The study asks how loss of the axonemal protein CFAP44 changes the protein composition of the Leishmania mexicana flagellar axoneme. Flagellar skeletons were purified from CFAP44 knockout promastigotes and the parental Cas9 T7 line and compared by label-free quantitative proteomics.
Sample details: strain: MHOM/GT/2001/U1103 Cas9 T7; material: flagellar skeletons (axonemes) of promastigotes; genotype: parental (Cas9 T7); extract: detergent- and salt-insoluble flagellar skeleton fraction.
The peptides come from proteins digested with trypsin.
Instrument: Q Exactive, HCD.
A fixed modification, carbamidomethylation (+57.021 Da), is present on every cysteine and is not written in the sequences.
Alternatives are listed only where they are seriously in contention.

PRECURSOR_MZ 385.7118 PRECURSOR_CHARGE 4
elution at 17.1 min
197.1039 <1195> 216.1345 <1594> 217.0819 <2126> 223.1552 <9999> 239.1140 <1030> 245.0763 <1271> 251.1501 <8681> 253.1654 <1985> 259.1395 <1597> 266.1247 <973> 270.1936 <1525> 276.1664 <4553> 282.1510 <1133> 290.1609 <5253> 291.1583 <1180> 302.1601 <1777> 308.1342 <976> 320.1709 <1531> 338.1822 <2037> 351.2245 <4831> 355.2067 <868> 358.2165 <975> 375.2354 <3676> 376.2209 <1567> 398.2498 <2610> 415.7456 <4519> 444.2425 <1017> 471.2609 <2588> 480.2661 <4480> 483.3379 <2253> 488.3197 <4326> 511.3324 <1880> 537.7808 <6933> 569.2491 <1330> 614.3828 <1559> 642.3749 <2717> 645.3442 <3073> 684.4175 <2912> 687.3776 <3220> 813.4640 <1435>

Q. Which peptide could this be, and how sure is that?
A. HISKDEEGRLVTR
Probability correct: 0.99
Not ruled out: n/a

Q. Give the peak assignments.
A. 223.16: a(2); 251.15: b(2); 537.78: y(9) 2+; 351.22: y(6) 2+; 276.17: y(2); 415.75: y(7) 2+; 480.27: y(8) 2+; 488.32: y(4); 375.24: y(3); 645.34: y(11) 2+; 684.42: y(6)-NH3; 471.26: y(8)-H2O 2+; 217.08: int. DE-CO; 338.18: b(3); 259.14: y(2)-NH3; 216.13: int. SK; 320.17: b(3)-H2O; 813.46: y(7)-NH3; 245.08: int. DE; 291.16: b(5) 2+; 282.15: b(5)-H2O 2+; 444.24: int. ISKD
Looks chimeric with: LRQLMHTQK (3+, m/z 385.55): 270.19: b(2); 376.22: y(3); 398.25: b(3); 511.33: b(4); 642.37: b(5)